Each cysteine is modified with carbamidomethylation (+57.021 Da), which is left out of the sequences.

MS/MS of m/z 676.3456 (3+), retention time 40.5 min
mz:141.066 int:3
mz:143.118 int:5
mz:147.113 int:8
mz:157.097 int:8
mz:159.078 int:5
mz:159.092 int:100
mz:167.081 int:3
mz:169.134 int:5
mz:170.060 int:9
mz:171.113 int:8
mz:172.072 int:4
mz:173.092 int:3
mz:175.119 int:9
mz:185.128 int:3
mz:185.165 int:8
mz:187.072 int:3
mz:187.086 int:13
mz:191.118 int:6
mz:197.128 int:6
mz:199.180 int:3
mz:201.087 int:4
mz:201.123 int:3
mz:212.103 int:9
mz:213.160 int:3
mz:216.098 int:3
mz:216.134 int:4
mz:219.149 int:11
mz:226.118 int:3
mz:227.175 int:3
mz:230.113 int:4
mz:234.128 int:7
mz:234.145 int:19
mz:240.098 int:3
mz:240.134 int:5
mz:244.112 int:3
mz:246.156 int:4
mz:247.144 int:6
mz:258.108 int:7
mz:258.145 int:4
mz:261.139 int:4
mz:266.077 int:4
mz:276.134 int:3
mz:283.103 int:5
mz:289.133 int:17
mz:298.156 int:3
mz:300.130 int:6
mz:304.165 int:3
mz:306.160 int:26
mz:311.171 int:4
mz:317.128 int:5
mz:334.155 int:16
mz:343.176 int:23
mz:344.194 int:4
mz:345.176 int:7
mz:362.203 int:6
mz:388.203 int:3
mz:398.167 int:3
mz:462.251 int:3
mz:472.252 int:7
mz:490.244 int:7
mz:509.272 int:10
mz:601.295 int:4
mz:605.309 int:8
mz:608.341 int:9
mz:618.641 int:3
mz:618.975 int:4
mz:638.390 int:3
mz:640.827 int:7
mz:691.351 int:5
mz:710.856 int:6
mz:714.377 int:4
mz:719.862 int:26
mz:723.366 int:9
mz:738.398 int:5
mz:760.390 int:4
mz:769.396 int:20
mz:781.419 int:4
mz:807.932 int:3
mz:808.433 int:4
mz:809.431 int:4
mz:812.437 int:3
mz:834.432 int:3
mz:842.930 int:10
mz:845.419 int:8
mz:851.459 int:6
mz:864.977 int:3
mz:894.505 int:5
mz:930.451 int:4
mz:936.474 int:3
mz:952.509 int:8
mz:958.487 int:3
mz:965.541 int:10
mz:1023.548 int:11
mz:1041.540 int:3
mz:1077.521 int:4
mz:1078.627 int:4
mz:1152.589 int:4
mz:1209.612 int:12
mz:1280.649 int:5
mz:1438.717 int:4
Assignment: GVWFVGTAGEATKDVFQSK
Estimated probability: 99%
Molecular formula: C93H139N23O28
Calculated mass: 2026.0160 Da
Explained intensity: 65%
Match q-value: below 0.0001
Species: Aliivibrio salmonicida
Neutral mass: 2026.015 Da
Order not shown by the fragments: G1-V2
Peaks accounted for: y1 = 147.113, y2 = 234.145, y3 = 362.203, y4 = 509.272, y5 = 608.341, y6 = 723.366, y7 = 851.459, y8 = 952.509, y9 = 1023.548, y10 = 1152.589, y11 = 1209.612, y11(2+) = 605.309, y12 = 1280.649, y12(2+) = 640.827, y13(2+) = 691.351, y14 = 1438.717, y14(2+) = 719.862, y15(2+) = 769.396, y16(2+) = 842.930, b2 = 157.097, b3 = 343.176, b4 = 490.244, y2-H2O = 216.134, y3-H2O = 344.194, y3-NH3 = 345.176, y3-NH3(2+) = 173.092, y7-NH3 = 834.432, y14-H2O(2+) = 710.856, y15-H2O(2+) = 760.390, a4 = 462.251, int(GT-H2O) = 141.066, int(GT) = 159.078, int(GE) = 187.072, int(EA) = 201.087, int(GTA-H2O) = 212.103, int(QS) = 216.098, int(FV-CO) = 219.149, int(GTA) = 230.113, int(AGE-H2O) = 240.098, int(VGT-H2O) = 240.134, int(FV) = 247.144, int(AGE) = 258.108, int(VGT) = 258.145, int(FQ) = 276.134, int(FVG) = 304.165, int(WF-CO) = 306.160, int(WF) = 334.155, immonium W = 159.092

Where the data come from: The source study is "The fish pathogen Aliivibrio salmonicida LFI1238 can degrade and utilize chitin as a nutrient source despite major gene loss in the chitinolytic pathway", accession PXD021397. Source species: Aliivibrio salmonicida LFI1238. Experimental condition: strain: LFI1238; medium: minimal medium with 1% beta-chitin as sole carbon source; time: mid-exponential phase. The protein sample was treated with trypsin for digestion. Run on Q Exactive, fragmented with HCD.